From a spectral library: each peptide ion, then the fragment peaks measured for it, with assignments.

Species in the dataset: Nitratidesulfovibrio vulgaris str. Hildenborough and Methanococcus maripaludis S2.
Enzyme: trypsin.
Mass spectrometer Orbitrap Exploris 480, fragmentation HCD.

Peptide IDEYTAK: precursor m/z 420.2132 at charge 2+
(120.082,12); (129.103,58) "y1-H2O"; (130.087,29) "y1-NH3"; (136.076,41) "Imm-Y"; (147.113,73) "y1"; (157.134,25); (175.120,32); (183.114,57);
(200.141,17) "y2-H2O"; (201.124,127) "a2"; (212.104,23); (217.083,11) "int(DE-CO)"; (218.151,127) "y2"; (218.175,11); (229.119,118) "b2"; (245.077,79) "int(DE)";
(247.110,24) "int(YT-H2O)"; (265.120,26) "int(YT)"; (275.104,10) "int(EY-H2O)"; (293.117,16) "int(EY)"; (318.145,14); (319.199,172) "y3"; (358.149,18); (376.152,34) "int(EYT-H2O)";
(394.163,20) "int(EYT)"; (399.153,23); (403.175,15); (408.142,57) "int(DEY)"; (429.179,12); (447.187,20); (464.255,18) "y4-H2O"; (473.173,11);
(482.264,156) "y4"; (491.180,81); (499.301,49); (509.192,55) "int(DEYT)"; (517.199,15); (562.217,52); (580.214,11); (593.293,74) "y5-H2O";
(611.179,13); (611.306,294) "y5"; (628.347,15); (708.323,96) "y6-H2O"; (709.318,26); (726.333,1000) "y6"; (742.392,28); (776.377,10)
Est. probability: 99%

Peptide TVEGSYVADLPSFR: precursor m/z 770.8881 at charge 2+
(102.055,45) "Imm-E"; (110.072,69); (120.081,78) "Imm-F"; (129.103,211); (136.076,92) "Imm-Y"; (143.118,341); (147.113,37); (171.114,266);
(173.129,311) "a2"; (175.120,109) "y1"; (201.124,199) "b2"; (215.103,39); (217.082,47); (217.135,37); (245.129,40); (258.110,39);
(262.152,92); (270.182,71); (286.141,37) "int(VEG)"; (316.153,41); (346.126,57); (375.238,46); (385.210,44); (387.189,35) "b4";
(441.258,52); (461.152,59); (486.260,45); (488.287,47); (489.284,51); (506.275,164) "y4"; (554.339,73); (560.213,37);
(602.368,41); (619.366,222) "y5"; (624.416,39); (625.378,46); (686.367,49); (699.418,1000); (730.322,53); (734.388,89) "y6";
(753.382,40); (762.396,38); (805.425,278) "y7"; (812.504,325); (826.447,57); (871.505,56); (904.494,180) "y8"; (914.445,42);
(927.530,361); (970.991,37); (971.480,43); (975.567,65); (1007.543,42); (1056.570,284); (1067.557,114) "y9"; (1154.593,47) "y10";
(1155.587,51) "y10 isotope"; (1157.620,264); (1211.613,133) "y11"; (1254.627,74); (1272.648,443); (1340.658,131) "y12"; (1371.717,105); (1372.701,35)
Est. probability: 98%